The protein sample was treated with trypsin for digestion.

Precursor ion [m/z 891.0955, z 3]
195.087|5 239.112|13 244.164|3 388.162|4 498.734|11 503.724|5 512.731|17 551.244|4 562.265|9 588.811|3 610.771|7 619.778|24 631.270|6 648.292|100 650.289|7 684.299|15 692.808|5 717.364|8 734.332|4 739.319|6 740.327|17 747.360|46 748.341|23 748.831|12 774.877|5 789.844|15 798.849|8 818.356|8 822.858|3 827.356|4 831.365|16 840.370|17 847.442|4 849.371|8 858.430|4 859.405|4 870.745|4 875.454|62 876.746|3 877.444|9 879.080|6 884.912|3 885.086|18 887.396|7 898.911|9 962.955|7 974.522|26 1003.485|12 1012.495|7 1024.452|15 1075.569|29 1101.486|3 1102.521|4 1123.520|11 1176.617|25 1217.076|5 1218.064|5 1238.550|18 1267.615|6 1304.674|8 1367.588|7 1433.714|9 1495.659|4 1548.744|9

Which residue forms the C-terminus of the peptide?
R = arginine.

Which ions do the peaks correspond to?
239.112 b2; 503.724 b8-H2O++; 512.731 b8++; 551.244 y4; 562.265 b9++; 588.811 y10++; 610.771 b10-H2O++; 619.778 b10++; 631.270 y5-NH3; 648.292 y5; 684.299 b11++; 717.364 y12++; 739.319 b12-H2O++; 740.327 b6; 747.360 y6; 774.877 y13++; 789.844 b13-H2O++; 798.849 b13++; 840.370 b14-H2O++; 849.371 b14++; 858.430 y7-NH3; 859.405 a7; 875.454 y7; 885.086 prec-H2O+++; 887.396 b7; 898.911 b15++; 962.955 b16++; 974.522 y8; 1003.485 b17-H2O++; 1012.495 b17++; 1024.452 b8; 1075.569 y9; 1123.520 b9; 1176.617 y10; 1217.076 y20++; 1238.550 b10; 1267.615 y21++; 1304.674 y11; 1367.588 b11; 1433.714 y12; 1495.659 b12; 1548.744 y13

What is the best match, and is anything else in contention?
HTTERDFHVDEQTTVKVPMMNR, 0.99

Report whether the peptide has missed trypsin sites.
The missed-cleavage count is 2, with no cut after R5 and K16.

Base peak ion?
The peak at m/z 648.292 is y5: the last 5 residues (PMMNR), charge 1+.

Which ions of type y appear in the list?
y4, y5, y6, y7, y8, y9, y10, y11, y12, y13, y20 and y21.

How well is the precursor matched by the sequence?
The calculated value is m/z 891.0954, and the resulting error is +0.2 ppm.